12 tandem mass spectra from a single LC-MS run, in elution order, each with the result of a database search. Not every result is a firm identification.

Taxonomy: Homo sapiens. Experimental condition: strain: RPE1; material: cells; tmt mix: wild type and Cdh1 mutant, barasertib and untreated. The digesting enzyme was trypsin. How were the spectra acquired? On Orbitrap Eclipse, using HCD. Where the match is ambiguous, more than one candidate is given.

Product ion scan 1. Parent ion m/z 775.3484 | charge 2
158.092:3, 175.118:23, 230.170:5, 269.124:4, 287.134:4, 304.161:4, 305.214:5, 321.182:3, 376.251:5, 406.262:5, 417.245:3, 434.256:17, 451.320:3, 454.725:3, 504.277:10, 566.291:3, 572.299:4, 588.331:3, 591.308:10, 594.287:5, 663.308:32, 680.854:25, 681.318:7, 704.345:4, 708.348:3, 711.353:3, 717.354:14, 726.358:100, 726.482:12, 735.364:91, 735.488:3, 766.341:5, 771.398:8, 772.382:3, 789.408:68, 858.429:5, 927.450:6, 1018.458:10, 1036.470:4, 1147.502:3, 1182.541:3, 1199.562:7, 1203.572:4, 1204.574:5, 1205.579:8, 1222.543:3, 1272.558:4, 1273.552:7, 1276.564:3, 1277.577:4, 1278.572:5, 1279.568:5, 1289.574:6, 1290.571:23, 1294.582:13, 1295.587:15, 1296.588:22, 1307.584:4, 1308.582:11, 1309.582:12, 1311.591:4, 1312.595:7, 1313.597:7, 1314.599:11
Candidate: [TMTpro]-EC[Carbamidomethyl]S[Phospho]PTSSLER, 0.99
Chemical formula: C53[13C]7H102N15[15N]2O26PS | Source protein: PHD and RING finger domain-containing protein 1 (PHRF1, Q9P1Y6) | Residues: 1122-1131
Fragment assignments: {"726.358": "prec-H3PO4^2", "789.408": "y7", "663.308": "b3-H3PO4", "175.118": "y1", "434.256": "b1", "504.277": "y4", "1018.458": "y9-H3PO4", "591.308": "y5", "771.398": "y7-H2O", "766.341": "prec-H2O^2", "594.287": "b2", "858.429": "y8-H3PO4", "305.214": "whole tag", "406.262": "a1", "304.161": "y2", "287.134": "y2-NH3", "566.291": "a2", "772.382": "y7-NH3", "417.245": "y3", "158.092": "y1-NH3"}

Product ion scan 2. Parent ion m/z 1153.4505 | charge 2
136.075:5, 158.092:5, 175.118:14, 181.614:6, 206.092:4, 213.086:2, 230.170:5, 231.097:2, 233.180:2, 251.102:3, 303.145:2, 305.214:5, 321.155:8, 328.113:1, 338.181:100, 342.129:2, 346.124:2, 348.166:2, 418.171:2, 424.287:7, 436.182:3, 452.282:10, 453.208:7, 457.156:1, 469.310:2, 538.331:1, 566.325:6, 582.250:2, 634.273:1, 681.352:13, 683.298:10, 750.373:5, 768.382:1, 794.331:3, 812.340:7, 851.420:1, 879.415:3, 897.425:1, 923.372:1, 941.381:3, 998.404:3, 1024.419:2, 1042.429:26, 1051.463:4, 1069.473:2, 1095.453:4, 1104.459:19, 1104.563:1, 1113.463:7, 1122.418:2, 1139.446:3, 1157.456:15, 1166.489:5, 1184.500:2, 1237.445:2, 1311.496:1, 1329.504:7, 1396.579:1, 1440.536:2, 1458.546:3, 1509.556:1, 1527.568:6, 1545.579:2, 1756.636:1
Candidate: [TMTpro]-FNDS[Phospho]EGDDTEETEDYR, 0.95
Chemical formula: C85[13C]7H134N21[15N]2O44P | Source protein: Bcl-2-associated transcription factor 1 (BCLAF1, Q9NYF8) | Residues: 394-409
Fragment assignments: {"338.181": "y2", "1042.429": "y8", "1104.459": "prec-H3PO4^2", "1157.456": "y9", "175.118": "y1", "681.352": "b3", "683.298": "y5", "452.282": "b1", "321.155": "y2-NH3", "812.340": "y6", "424.287": "a1", "453.208": "y3", "1329.504": "y11", "566.325": "b2", "1527.568": "y13-H3PO4", "305.214": "whole tag", "136.075": "immonium Y", "158.092": "y1-NH3", "750.373": "b4-H3PO4", "1166.489": "b8-H3PO4", "1051.463": "b7-H3PO4", "879.415": "b5-H3PO4", "1458.546": "y12", "1139.446": "y9-H2O", "436.182": "y3-NH3", "941.381": "y7", "794.331": "y6-H2O", "346.124": "internal-DTE", "1024.419": "y8-H2O", "582.250": "y4", "231.097": "internal-TE", "1440.536": "y12-H2O", "213.086": "internal-TE-H2O", "1396.579": "b10-H3PO4", "1756.636": "y15-H3PO4", "538.331": "a2", "328.113": "internal-DTE-H2O", "1311.496": "y11-H2O", "923.372": "y7-H2O"}

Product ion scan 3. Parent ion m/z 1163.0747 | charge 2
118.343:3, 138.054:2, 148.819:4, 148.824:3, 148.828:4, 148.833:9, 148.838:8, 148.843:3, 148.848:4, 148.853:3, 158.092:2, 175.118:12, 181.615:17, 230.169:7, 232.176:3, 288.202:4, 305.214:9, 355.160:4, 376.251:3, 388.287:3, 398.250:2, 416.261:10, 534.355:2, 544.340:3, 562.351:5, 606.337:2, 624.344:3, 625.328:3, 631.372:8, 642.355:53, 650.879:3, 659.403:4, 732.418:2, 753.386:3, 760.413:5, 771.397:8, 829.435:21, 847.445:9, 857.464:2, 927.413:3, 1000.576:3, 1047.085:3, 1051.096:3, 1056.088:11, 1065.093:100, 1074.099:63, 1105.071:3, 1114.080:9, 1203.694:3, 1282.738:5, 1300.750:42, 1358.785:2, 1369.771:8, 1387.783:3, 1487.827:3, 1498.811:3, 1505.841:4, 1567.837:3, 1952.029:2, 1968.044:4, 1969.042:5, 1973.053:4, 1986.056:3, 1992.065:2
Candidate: [Acetyl]-SK[TMTpro]S[Phospho]ES[Phospho]PK[TMTpro]EPEQLR, 0.98
Chemical formula: C81[13C]14H161N21[15N]4O37P2
Fragment assignments: {"642.355": "y5", "1300.750": "y8", "175.118": "y1", "416.261": "y3", "1114.080": "prec-H3PO4^2", "305.214": "whole tag", "631.372": "b3-H3PO4", "771.397": "y6", "1369.771": "y9-H3PO4", "562.351": "b2", "1282.738": "y8-H2O", "760.413": "b4-H3PO4", "659.403": "internal-PK[TMTpro]E", "355.160": "internal-PEQ", "288.202": "y2", "753.386": "y6-H2O", "650.879": "y8^2", "1498.811": "y10-H3PO4", "1203.694": "y7", "624.344": "y5-H2O", "625.328": "y5-NH3", "544.340": "b2-H2O", "927.413": "b5-H3PO4", "534.355": "a2", "158.092": "y1-NH3", "398.250": "y3-H2O"}

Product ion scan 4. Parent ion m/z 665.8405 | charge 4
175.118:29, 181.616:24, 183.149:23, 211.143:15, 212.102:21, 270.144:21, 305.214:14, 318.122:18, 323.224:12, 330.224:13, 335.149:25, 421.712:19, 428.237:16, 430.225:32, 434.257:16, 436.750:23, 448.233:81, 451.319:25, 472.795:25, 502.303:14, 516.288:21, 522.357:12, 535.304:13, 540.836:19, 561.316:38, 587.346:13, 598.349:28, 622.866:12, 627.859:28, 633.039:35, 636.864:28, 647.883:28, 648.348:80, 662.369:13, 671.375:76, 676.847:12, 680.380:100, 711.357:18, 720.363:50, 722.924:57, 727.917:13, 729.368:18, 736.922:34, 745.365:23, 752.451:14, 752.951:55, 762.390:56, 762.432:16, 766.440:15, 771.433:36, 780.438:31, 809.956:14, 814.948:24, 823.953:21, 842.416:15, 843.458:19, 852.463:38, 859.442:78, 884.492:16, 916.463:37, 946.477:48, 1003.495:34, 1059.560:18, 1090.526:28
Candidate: [TMTpro]-S[Phospho]ISLTRPGSSSLSSGPNSILC[Carbamidomethyl]R, 0.75; or [TMTpro]-SIS[Phospho]LTRPGSSSLSSGPNSILC[Carbamidomethyl]R, 0.20
The peaks do not settle the modification site.
Source protein: Pleckstrin homology domain-containing family A member 2 (PLEKHA2, Q9HB19) | Residues: 312-333
Fragment assignments (top candidate): {"680.380": "b11-H3PO4^2", "448.233": "y3", "648.348": "y5", "859.442": "y7", "762.390": "y6", "720.363": "b11-H2O^2", "561.316": "y4", "852.463": "b15-H3PO4^2", "916.463": "y8", "1003.495": "y9", "736.922": "b12-H3PO4^2", "430.225": "y7^2", "780.438": "b13-H3PO4^2", "175.118": "y1", "1090.526": "y10", "636.864": "b10-H3PO4^2", "335.149": "y2", "472.795": "b6-H3PO4^2", "745.365": "y6-NH3", "823.953": "b14-H3PO4^2", "212.102": "internal-PN", "421.712": "y7-NH3^2", "318.122": "y2-NH3", "729.368": "b11^2", "842.416": "y7-NH3", "305.214": "whole tag", "676.847": "b10-H2O^2"}

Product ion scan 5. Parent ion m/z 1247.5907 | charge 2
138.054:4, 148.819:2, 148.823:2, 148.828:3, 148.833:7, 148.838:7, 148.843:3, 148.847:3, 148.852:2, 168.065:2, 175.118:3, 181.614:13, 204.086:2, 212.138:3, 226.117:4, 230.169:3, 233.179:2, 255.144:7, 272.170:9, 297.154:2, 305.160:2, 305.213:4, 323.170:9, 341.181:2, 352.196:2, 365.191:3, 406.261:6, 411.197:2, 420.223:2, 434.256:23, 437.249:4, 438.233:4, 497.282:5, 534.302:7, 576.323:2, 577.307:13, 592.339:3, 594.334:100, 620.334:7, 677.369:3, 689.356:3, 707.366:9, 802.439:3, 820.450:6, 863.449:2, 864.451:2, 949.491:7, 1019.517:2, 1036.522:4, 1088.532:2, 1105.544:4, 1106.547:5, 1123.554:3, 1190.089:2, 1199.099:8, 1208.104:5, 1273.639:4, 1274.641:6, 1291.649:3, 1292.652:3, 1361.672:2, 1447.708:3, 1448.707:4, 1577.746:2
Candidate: [TMTpro]-EWSLESSPAQNWT[Phospho]PPQPR, 0.80; or [TMTpro]-EWSLESS[Phospho]PAQNWTPPQPR, 0.15
The peaks do not settle the modification site.
Source protein: ADP-ribosylation factor GTPase-activating protein 1 (ARFGAP1, Q8N6T3) | Residues: 123-140
Fragment assignments (top candidate): {"594.334": "y5", "434.256": "b1", "577.307": "y5-NH3", "272.170": "y2", "707.366": "b3", "323.170": "internal-PPQ", "620.334": "b2", "949.491": "b5", "255.144": "y2-NH3", "406.261": "a1", "820.450": "b4", "1106.547": "b7-H2O+i", "497.282": "y4", "305.213": "whole tag", "1105.544": "b7-H2O", "1273.639": "b9-H2O", "226.117": "internal-PQ", "1448.707": "y13-H3PO4+i", "1036.522": "b6", "175.118": "y1", "1123.554": "b7", "1292.652": "b9+i", "592.339": "a2", "1447.708": "y13-H3PO4", "689.356": "b3-H2O", "1291.649": "b9", "677.369": "y6-H3PO4", "802.439": "b4-H2O", "297.154": "internal-PAQ", "420.223": "internal-PPQP", "411.197": "internal-PAQN", "863.449": "y7-H3PO4"}

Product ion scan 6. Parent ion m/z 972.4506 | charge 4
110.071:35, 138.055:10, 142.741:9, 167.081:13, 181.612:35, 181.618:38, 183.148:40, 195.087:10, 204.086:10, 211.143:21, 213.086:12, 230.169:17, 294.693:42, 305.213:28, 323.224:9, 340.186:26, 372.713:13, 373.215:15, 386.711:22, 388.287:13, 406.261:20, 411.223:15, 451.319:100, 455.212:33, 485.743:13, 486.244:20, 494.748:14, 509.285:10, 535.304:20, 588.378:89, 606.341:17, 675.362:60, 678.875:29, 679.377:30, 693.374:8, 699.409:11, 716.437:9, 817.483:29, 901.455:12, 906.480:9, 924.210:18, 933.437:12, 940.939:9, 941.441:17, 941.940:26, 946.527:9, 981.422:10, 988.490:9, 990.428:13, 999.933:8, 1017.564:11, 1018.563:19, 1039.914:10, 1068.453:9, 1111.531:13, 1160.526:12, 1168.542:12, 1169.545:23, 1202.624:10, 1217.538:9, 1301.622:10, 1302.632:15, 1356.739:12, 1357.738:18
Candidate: [TMTpro]-TEAS[Phospho]PESMLS[Phospho]PSHGSNPIEDPLEAETQHK[TMTpro], 0.65; or [TMTpro]-TEAS[Phospho]PESMLSPS[Phospho]HGSNPIEDPLEAETQHK[TMTpro], 0.15; or [TMTpro]-TEAS[Phospho]PESMLSPSHGS[Phospho]NPIEDPLEAETQHK[TMTpro], 0.10
The peaks do not settle the modification site.
Source protein: Bromodomain-containing protein 8 (BRD8, Q9H0E9) | Residues: 576-604
Fragment assignments (top candidate): {"451.319": "y1", "588.378": "y2", "675.362": "b4-H3PO4", "294.693": "y2^2", "183.148": "internal-PI-CO", "110.071": "immonium H", "455.212": "internal-PIED", "679.377": "y9^2+i", "817.483": "y4", "678.875": "y9^2", "305.213": "whole tag", "340.186": "internal-PIE", "211.143": "internal-PI", "406.261": "b1", "535.304": "b2", "1357.738": "y9+i", "606.341": "b3", "411.223": "internal-PLEA", "1356.739": "y9", "213.086": "internal-DP", "901.455": "b6-H3PO4", "1017.564": "y6", "699.409": "y3-NH3", "509.285": "y6^2", "195.087": "internal-HG", "981.422": "b6-H2O", "716.437": "y3", "946.527": "y5", "988.490": "b7-H3PO4", "1068.453": "b7-H2O"}

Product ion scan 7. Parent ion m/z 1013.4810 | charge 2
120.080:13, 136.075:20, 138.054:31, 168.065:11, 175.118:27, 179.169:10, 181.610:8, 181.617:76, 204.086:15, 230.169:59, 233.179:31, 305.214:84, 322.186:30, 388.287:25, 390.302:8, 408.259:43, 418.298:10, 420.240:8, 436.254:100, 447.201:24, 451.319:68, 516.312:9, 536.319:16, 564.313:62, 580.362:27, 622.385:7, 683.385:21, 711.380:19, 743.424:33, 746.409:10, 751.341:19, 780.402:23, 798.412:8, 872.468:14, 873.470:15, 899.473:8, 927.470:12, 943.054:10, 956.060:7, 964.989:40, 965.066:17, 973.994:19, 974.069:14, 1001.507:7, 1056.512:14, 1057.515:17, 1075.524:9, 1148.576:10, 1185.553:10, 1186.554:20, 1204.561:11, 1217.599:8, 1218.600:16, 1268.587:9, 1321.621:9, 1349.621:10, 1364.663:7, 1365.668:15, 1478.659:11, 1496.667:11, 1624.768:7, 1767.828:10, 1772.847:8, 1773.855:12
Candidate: [TMTpro]-MQFS[Phospho]FEEYEK[TMTpro], 0.99
Chemical formula: C77[13C]14H135N14[15N]4O29PS | Source protein: IQ motif and SEC7 domain-containing protein 2 (IQSEC2, Q5JU85) | Residues: 390-399
Fragment assignments: {"436.254": "b1", "305.214": "whole tag", "451.319": "y1", "564.313": "b2", "408.259": "a1", "743.424": "y3", "580.362": "y2", "780.402": "b4-H3PO4", "683.385": "a3", "136.075": "immonium Y", "711.380": "b3", "1057.515": "b6-H3PO4+i", "536.319": "a2", "873.470": "y4+i", "1056.512": "b6-H3PO4", "872.468": "y4", "120.080": "immonium F", "927.470": "b5-H3PO4", "1185.553": "b7-H3PO4", "1148.576": "y6", "1217.599": "y7-H3PO4", "1001.507": "y5", "1364.663": "y8-H3PO4"}

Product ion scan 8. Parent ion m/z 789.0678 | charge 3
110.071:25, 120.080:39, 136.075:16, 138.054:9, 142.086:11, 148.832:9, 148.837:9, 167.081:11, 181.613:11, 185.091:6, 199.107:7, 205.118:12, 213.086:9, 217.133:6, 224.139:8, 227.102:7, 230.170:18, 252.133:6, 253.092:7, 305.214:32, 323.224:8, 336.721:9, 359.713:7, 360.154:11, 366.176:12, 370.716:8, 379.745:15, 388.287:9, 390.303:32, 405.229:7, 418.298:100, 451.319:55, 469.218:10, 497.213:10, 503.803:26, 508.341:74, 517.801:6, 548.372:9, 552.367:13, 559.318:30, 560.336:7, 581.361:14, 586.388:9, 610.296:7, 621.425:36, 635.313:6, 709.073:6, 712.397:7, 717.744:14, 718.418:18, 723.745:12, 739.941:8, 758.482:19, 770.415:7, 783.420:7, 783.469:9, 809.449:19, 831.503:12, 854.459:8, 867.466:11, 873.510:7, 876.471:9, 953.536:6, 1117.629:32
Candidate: [TMTpro]-IPAS[Phospho]QTS[Phospho]VPFDHLGK[TMTpro], 0.50; or [TMTpro]-IPAS[Phospho]QT[Phospho]SVPFDHLGK[TMTpro], 0.35; or [TMTpro]-IPASQT[Phospho]S[Phospho]VPFDHLGK[TMTpro], 0.10
The peaks do not settle the modification site.
Source protein: Casein kinase I isoform epsilon (CSNK1E, P49674) | Residues: 402-416
Fragment assignments (top candidate): {"418.298": "b1", "508.341": "y2", "451.319": "y1", "120.080": "immonium F", "621.425": "y3", "305.214": "whole tag", "1117.629": "y7", "390.303": "a1", "559.318": "y7^2", "110.071": "immonium H", "758.482": "y4", "379.745": "y4^2", "366.176": "internal-DHL", "360.154": "internal-PFD", "497.213": "internal-PFDH", "586.388": "b3", "783.469": "b5-H3PO4", "610.296": "internal-PFDHL", "253.092": "internal-DH", "873.510": "y5"}

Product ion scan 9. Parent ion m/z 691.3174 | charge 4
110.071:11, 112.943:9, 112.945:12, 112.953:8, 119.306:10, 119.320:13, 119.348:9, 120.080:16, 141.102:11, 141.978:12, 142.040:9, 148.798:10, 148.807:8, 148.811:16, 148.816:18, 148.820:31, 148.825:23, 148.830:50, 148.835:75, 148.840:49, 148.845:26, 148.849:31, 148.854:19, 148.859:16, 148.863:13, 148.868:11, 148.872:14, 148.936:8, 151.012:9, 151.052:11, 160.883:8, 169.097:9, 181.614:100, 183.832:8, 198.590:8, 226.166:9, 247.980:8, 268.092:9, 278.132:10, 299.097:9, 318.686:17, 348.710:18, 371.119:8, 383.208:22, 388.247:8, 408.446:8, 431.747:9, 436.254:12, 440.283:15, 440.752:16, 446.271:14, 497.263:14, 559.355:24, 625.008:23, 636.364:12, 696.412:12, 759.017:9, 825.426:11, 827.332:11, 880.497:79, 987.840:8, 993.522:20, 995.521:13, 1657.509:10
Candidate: [TMTpro]-DNSC[Carbamidomethyl]EGFPAY[Phospho]ELDPSHLLASR, 0.70; or [TMTpro]-DNS[Phospho]C[Carbamidomethyl]EGFPAYELDPSHLLASR, 0.15
The peaks do not settle the modification site.
Source protein: Guanine nucleotide exchange protein SMCR8 (SMCR8, Q8TEV9) | Residues: 641-661
Fragment assignments (top candidate): {"880.497": "y8", "559.355": "y5", "348.710": "y6^2", "120.080": "immonium F", "440.752": "y8^2", "446.271": "y4", "995.521": "y9", "696.412": "y6", "110.071": "immonium H", "431.747": "y8-H2O^2"}

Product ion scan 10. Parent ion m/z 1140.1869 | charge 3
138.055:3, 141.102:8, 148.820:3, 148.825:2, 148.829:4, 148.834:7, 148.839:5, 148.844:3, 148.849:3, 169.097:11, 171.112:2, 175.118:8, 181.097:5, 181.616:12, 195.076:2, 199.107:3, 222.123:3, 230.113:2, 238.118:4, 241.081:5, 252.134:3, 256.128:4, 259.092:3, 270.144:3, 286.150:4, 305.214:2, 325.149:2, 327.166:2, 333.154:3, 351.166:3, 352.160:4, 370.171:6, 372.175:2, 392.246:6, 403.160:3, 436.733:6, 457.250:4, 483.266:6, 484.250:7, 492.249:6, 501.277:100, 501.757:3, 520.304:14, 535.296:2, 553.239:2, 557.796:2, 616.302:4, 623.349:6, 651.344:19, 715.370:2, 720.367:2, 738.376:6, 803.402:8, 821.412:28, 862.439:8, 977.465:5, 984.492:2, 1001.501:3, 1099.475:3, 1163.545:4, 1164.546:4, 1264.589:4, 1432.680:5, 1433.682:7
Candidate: [TMTpro]-SQMST[Phospho]PTLEEEPASNPATWDFVDPTQR, 0.90
Chemical formula: C138[13C]7H222N35[15N]2O54PS | Source protein: Mediator of RNA polymerase II transcription subunit 13-like (MED13L, Q71F56) | Residues: 394-420
Fragment assignments: {"501.277": "y4", "821.412": "b5-H3PO4", "651.344": "b3", "520.304": "b2", "169.097": "internal-PA", "175.118": "y1", "141.102": "internal-PA-CO", "862.439": "y7", "1433.682": "y12+i", "484.250": "y4-NH3", "738.376": "b4", "370.171": "internal-PASN", "623.349": "a3", "483.266": "y4-H2O", "392.246": "b1", "1432.680": "y12", "181.097": "internal-PT-H2O", "241.081": "internal-EE-H2O", "977.465": "y8", "1164.546": "y9+i", "1163.545": "y9", "256.128": "internal-PAS", "238.118": "internal-PAS-H2O", "1264.589": "y10", "616.302": "y5", "286.150": "y2-NH3", "270.144": "internal-PAT", "252.134": "internal-PAT-H2O", "259.092": "internal-EE", "199.107": "internal-PT", "403.160": "internal-TWD", "1099.475": "b7-H2O", "171.112": "internal-PT-CO", "327.166": "internal-PTQ", "372.175": "internal-LEE", "715.370": "y6", "305.214": "whole tag", "230.113": "internal-TQ", "720.367": "b4-H2O"}

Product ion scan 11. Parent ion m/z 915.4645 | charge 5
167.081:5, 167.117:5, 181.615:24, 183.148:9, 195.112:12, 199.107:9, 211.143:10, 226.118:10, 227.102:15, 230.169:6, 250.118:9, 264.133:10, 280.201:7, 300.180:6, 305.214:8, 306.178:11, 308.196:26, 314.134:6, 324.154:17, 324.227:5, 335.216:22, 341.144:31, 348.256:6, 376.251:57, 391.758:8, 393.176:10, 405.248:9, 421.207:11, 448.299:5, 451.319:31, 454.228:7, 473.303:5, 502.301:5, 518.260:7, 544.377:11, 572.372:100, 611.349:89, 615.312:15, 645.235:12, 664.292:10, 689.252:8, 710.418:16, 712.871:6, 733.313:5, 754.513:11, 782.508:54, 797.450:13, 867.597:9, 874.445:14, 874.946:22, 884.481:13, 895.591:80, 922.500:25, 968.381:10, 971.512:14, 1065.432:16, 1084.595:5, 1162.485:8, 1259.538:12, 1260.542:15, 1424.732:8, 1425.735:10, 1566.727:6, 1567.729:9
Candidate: [TMTpro]-APVPLLPPLPPPPPEPESSEDPTS[Phospho]PPEPQDLSSSVC[Carbamidomethyl]K[TMTpro], 0.50; or [TMTpro]-APVPLLPPLPPPPPEPES[Phospho]SEDPTSPPEPQDLSSSVC[Carbamidomethyl]K[TMTpro], 0.15; or [TMTpro]-APVPLLPPLPPPPPEPESS[Phospho]EDPTSPPEPQDLSSSVC[Carbamidomethyl]K[TMTpro], 0.15; or [TMTpro]-APVPLLPPLPPPPPEPESSEDPT[Phospho]SPPEPQDLSSSVC[Carbamidomethyl]K[TMTpro], 0.05
The peaks do not settle the modification site.
Source protein: Methyl-CpG-binding protein 2 (MECP2, P51608) | Residues: 378-414
Fragment assignments (top candidate): {"572.372": "b3", "611.349": "y2", "895.591": "b6", "376.251": "b1", "782.508": "b5", "341.144": "internal-PQD", "451.319": "y1", "308.196": "internal-LPP", "874.946": "y13^2+i", "324.154": "internal-PPE", "710.418": "y3", "227.102": "internal-PE", "615.312": "internal-PPPPPE", "874.445": "y13^2", "971.512": "y6", "884.481": "y5", "797.450": "y4", "195.112": "internal-PP", "645.235": "internal-PESSED", "544.377": "a3", "754.513": "a5", "306.178": "y2^2", "421.207": "internal-PPPE", "211.143": "internal-PL", "664.292": "internal-PPEPQD", "1425.735": "y10+i", "226.118": "internal-PQ", "405.248": "internal-PPLP", "199.107": "internal-PT", "867.597": "a6", "183.148": "internal-PL-CO", "305.214": "whole tag", "1424.732": "y10", "689.252": "internal-PTS[Phospho]PPE", "518.260": "internal-PPPPE", "454.228": "internal-PQDL", "348.256": "a1", "712.871": "y10^2", "314.134": "internal-PES", "502.301": "internal-PPLPP", "473.303": "b2", "167.117": "internal-PP-CO", "1084.595": "y7", "324.227": "internal-PLL"}

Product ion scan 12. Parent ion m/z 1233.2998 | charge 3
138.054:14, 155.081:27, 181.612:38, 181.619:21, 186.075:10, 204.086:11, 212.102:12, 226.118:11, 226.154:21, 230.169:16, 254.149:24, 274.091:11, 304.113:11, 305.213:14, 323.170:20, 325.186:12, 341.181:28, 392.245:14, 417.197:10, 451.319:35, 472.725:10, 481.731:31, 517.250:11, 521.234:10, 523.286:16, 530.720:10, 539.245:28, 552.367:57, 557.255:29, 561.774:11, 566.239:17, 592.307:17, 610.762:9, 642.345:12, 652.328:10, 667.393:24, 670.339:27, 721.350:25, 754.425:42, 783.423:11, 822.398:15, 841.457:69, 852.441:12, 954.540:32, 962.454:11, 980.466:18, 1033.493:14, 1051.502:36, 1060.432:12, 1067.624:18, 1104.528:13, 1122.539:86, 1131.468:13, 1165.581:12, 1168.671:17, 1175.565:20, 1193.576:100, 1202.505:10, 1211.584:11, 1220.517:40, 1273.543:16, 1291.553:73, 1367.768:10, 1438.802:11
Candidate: [TMTpro]-SMS[Phospho]ETGTAAAPGVSSELLSVAAQTLLSSDTK[TMTpro], 0.85; or [TMTpro]-SMSET[Phospho]GTAAAPGVSSELLSVAAQTLLSSDTK[TMTpro], 0.15
The peaks do not settle the modification site.
Chemical formula: C141[13C]14H264N35[15N]4O59PS | Source protein: Protein capicua homolog (CIC, Q96RK0) | Residues: 1208-1238
Fragment assignments (top candidate): {"1193.576": "b10-H3PO4", "1122.539": "b9-H3PO4", "1291.553": "b10", "841.457": "y5", "552.367": "y2", "754.425": "y4", "1220.517": "b9", "1051.502": "b8-H3PO4", "451.319": "y1", "954.540": "y6", "557.255": "internal-PGVSSE", "341.181": "internal-PGVS", "155.081": "internal-PG", "721.350": "b4-H3PO4", "667.393": "y3", "254.149": "internal-PGV", "980.466": "b7-H3PO4", "1067.624": "y7", "592.307": "b3-H3PO4", "1168.671": "y8", "523.286": "b2", "1273.543": "b10-H2O", "822.398": "b5-H3PO4", "392.245": "b1", "305.213": "whole tag", "1131.468": "b8-H2O", "1060.432": "b7-H2O", "325.186": "internal-APGV", "1438.802": "y11", "226.118": "internal-APG", "304.113": "internal-SSE", "1367.768": "y10", "417.197": "internal-SSEL", "1202.505": "b9-H2O"}